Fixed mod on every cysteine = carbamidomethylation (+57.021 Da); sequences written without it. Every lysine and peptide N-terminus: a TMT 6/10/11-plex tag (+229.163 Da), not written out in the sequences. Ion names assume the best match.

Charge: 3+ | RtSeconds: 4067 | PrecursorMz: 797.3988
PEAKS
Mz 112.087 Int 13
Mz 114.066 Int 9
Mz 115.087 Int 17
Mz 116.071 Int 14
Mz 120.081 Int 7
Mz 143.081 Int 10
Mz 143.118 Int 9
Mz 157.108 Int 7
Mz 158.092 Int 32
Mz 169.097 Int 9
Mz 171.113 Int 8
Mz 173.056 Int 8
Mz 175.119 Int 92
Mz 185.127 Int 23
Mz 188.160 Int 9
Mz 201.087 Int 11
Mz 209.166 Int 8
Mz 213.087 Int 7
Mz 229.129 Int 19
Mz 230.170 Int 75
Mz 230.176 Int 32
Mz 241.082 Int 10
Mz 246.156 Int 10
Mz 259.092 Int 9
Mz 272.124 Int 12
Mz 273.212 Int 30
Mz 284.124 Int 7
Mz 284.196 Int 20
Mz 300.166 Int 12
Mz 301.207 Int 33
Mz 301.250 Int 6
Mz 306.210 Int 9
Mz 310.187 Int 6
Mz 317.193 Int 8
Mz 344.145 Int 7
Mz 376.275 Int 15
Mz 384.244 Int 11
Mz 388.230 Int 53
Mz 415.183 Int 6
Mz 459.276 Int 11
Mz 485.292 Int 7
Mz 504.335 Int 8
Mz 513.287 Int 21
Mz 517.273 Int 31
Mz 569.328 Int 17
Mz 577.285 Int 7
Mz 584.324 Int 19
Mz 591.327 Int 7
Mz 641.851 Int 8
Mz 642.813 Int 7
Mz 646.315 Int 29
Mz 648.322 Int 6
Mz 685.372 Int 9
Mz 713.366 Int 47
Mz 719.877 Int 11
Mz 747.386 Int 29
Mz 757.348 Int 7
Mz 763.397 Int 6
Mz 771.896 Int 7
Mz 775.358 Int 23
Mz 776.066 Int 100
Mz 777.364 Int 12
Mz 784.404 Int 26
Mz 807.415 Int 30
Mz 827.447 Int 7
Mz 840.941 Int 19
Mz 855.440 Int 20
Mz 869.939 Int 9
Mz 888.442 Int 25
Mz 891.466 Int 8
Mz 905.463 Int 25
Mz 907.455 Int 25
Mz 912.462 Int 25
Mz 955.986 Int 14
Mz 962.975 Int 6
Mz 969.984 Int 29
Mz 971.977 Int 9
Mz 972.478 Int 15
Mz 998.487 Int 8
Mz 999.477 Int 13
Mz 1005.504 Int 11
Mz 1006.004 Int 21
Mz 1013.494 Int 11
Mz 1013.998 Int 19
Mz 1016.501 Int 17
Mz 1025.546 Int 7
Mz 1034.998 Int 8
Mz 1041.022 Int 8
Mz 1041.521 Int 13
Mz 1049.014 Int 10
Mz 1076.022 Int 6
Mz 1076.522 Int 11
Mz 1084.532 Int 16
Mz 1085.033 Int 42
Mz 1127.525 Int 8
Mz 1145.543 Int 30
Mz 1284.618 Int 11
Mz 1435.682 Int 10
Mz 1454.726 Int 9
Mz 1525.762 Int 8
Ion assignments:
y1 +R 175.119
y2 +A 246.156
y3 +A 317.193
y4 +A 388.230
y5 +E 517.273
y6 +E 646.315
y7 +E 775.358
y8 +L 888.442
y9 +Q 1016.501
y10 +E 1145.543
y14++ 771.896
y15++ +A 807.415
y17++ +AE 907.455
y18++ +E 971.977
b1 +A 301.207
b3 +M[Oxidation]E 577.285
b4 +A 648.322
b5 +E 777.364
y1-H2O 157.108
y1-NH3 158.092
y2-NH3 229.129
y3-NH3 300.166
y7-H2O 757.348
y9-H2O 998.487
y9-NH3 999.477
y10-H2O 1127.525
y11-NH3 1284.618
y11-NH3++ 642.813
y13-NH3 1454.726
y14-NH3 1525.762
y18-H2O++ 962.975
b2-CH4SO 384.244
b3-CH4SO 513.287
b4-CH4SO 584.324
b5-CH4SO 713.366
b6-CH4SO 784.404
b7-CH4SO 855.440
b8-CH4SO 912.462
b9-CH4SO 1025.546
a1 273.212
precursor-CH4SO+++ 776.066
int(AEA) 272.124
Imm-R-NH3 112.087
tag ion 230.170
y18++ iso1 972.478
Proposed peptide: AM[Oxidation]EAEAAGLREQLEEEAAAR (0.99)
Explained intensity: 59%
Bonds covered: 16 of 19
From protein: Myosin-14 (MYH14, Q7Z406)
Species: Homo sapiens
Measured neutral mass: 2389.175 Da
Stretches of unproven order: A7-R10

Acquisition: The sample originates from Homo sapiens. Digestion protease: trypsin. Spectra were acquired by HCD fragmentation; the instrument was Q Exactive HF.